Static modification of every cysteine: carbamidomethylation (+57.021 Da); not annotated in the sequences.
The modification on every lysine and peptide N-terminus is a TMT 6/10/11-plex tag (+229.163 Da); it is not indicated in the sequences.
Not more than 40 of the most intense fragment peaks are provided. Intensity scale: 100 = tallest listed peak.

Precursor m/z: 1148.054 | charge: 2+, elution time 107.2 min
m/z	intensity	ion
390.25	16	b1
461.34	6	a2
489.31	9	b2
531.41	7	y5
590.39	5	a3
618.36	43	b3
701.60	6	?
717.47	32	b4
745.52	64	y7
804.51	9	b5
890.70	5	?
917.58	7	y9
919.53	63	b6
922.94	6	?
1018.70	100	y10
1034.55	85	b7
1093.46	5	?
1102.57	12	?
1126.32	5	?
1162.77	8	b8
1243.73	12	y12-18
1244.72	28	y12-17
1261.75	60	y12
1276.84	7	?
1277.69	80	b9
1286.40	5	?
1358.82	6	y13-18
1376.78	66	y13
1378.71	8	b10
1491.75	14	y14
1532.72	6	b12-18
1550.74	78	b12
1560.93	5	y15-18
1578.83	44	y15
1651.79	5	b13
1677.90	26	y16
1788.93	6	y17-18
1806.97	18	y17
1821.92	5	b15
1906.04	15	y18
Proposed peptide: CVEVSDDQDTGDTLGSVLR (almost certain, 99%)
Modifications: only the fixed ones
Theoretical neutral mass: 2294.0899 Da
Protein's organism: Homo sapiens
Order not fixed by the main ion series: G11-D12, S16-R19

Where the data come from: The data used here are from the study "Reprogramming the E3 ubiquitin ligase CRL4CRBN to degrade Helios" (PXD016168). Sample: Homo sapiens. Cleaved with trypsin. Fragmentation: CID; instrument: Orbitrap Fusion Lumos. The fragment scans are low resolution (about ±0.5 m/z).